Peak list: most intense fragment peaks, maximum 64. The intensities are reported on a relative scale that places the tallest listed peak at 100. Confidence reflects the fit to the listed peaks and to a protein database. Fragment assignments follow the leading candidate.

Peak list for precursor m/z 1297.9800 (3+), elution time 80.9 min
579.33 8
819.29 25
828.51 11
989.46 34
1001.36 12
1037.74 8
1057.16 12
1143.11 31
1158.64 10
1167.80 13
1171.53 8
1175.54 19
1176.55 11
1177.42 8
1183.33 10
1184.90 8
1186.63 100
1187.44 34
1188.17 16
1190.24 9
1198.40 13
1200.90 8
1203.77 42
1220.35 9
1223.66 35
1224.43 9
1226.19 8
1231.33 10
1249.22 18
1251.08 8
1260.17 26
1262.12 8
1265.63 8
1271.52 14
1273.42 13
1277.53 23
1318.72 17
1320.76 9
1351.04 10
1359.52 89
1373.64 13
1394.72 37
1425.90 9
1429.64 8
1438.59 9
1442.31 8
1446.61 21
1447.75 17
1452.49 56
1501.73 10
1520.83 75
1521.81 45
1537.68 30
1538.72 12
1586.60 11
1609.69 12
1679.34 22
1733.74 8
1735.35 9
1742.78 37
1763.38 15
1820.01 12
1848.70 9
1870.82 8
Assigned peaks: 579.33 is y5+, 1203.77 is y11+, 1318.72 is y12+ +D, 1446.61 is y13+ +Q, 1037.74 is y19++, 1143.11 is y21++ +PN, 1186.63 is y22++ +S, 1260.17 is y23++ +F, 1359.52 is y25++ +PT, 1394.72 is y26++ +A, 1452.49 is y27++ +D, 1501.73 is y28++ +V, 1537.68 is y29++ +A, 1586.60 is y30++ +V, 819.29 is b9+, 989.46 is b11+ +AV, 1175.54 is b13+ +DA, 1373.64 is b15+ +PT, 1520.83 is b16+ +F, 1223.66 is b25++, 1742.78 is b35++, 1429.64 is y13-NH3+, 1251.08 is y23-H2O++, 1176.55 is b13+ 13C, 1447.75 is y13+ 13C, 1521.81 is b16+ 13C
Sequence: QAPAPAPSVAVDAPTFSPNPESSNIQDPEVDALAVYVK
How sure: high, 90%
PTMs: none
Backbone bonds with an ion: 15 of 37
Observed mass: 3890.918 Da

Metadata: Proteolysis: trypsin. Tandem mass spectra were obtained by CID. MS2 resolution: low (0.5 m/z tolerance).